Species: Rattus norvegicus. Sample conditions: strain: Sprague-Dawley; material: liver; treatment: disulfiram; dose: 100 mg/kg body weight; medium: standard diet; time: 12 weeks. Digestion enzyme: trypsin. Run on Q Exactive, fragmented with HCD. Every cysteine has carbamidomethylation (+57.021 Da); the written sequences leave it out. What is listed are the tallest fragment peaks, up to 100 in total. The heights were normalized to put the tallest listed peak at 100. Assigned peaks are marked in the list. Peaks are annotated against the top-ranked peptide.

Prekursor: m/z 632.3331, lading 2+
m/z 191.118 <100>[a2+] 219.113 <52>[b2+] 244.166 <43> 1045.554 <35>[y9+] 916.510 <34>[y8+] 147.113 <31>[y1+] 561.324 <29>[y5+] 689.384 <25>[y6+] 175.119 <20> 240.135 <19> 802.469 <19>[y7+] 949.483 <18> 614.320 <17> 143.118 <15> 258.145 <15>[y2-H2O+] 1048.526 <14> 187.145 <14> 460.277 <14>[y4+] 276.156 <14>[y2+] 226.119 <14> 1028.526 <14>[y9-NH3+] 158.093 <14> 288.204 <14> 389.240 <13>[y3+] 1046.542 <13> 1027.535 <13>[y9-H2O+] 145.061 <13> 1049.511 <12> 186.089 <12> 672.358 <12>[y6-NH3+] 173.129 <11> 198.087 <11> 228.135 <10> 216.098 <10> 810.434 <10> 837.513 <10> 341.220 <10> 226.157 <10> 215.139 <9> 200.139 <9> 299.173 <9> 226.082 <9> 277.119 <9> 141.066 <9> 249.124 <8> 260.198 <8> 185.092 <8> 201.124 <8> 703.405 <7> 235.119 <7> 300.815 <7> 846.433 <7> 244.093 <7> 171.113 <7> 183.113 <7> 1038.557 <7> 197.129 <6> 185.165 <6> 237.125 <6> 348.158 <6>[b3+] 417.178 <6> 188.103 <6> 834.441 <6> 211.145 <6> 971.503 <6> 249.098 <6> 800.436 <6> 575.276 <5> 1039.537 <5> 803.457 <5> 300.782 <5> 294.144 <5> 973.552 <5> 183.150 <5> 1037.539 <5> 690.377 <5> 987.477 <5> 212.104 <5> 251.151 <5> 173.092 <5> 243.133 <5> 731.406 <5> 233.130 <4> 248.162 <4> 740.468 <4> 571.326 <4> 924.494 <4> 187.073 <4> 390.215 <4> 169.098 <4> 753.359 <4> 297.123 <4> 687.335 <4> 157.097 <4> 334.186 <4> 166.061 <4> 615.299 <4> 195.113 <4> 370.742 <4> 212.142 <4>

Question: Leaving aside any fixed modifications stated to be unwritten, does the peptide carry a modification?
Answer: No.

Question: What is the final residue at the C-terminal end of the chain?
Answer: K, that is, lysine.

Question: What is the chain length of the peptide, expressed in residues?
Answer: 11 amino acid residues.

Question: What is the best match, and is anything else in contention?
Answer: AFENLQTAIEK
Confidence in the match: firm, 99%

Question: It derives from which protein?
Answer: Protein associated with LIN7 2, MAGUK p55 family member (Pals2, B5DFE0), residues 542 to 552.